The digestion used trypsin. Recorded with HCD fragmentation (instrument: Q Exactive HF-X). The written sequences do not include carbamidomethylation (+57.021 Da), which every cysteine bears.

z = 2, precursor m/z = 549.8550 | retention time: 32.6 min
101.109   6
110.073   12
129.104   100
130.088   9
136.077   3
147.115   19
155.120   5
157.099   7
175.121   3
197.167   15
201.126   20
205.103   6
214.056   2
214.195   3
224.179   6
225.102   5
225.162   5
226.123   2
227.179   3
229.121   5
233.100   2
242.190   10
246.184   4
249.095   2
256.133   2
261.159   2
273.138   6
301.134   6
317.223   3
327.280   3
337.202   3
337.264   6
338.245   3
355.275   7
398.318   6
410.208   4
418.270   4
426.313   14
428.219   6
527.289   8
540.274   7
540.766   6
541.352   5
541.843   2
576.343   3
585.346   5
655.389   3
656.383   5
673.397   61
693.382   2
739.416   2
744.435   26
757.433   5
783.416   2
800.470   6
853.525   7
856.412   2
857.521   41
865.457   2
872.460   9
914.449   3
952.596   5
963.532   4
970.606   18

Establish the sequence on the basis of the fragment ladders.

The precursor m/z of 549.8550 at charge 2+ translates to a neutral mass of 1097.695 Da.

Reading the y ions from the C-terminus, with water plus a proton (19.018) as the start:
y1 147.115: +128.097 = K
y2 246.184: +99.069 = V
y3 317.223: +71.039 = A
y4 418.270: +101.047 = T
y6 576.343: +158.073 = possibly A + S, or G + T (order not shown)
y7 673.397: +97.054 = P
y8 744.435: +71.038 = A
y9 857.521: +113.086 = L/I
y10 970.606: +113.085 = L/I
Difference between MH+ and the last y ion: 128.10 = K

b fragments, read from the N-terminus, starting with one proton (1.007):
b2 242.190: +241.183 = possibly K + L/I (order not shown)
b3 355.275: +113.085 = L/I
b4 426.313: +71.038 = A
b? 853.525: +427.212 = an unassigned stretch
b? 952.596: +99.071 = V
What remains between the final b ion and the whole peptide (MH+, less water)? 128.10 = K

Sequence with mass gaps: KLLAP<158.073>TAVK. L = Leu or Ile.

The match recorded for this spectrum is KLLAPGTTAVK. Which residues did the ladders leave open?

GT weighs 158.069, for the gap of 158.073.
Total: 1097.681 Da calculated, 1097.695 Da from the precursor.

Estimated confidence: confident, 99%
What each peak is:
101.109 a1+
129.104 y1-H2O+
130.088 y1-NH3+
147.115 y1+
214.195 a2+
224.179 b2-H2O+
225.162 b2-NH3+
226.123 APG internal
227.179 LL internal
242.190 b2+
246.184 y2+
256.133 PGT internal
317.223 y3+
327.280 a3+
337.202 y7++
337.264 b3-H2O+
338.245 b3-NH3+
355.275 b3+
398.318 a4+
418.270 y4+
426.313 b4+
428.219 PGTTA internal
527.289 PGTTAV internal
576.343 y6+
655.389 y7-H2O+
673.397 y7+
744.435 y8+
853.525 b9+
857.521 y9+
952.596 b10+
970.606 y10+
Further peaks fit a co-eluting peptide: DLDTATSHLK (2+, m/z 550.79): b2+ 229.121, y5+ 585.346, y6+ 656.383, y7+ 757.433, y8+ 872.460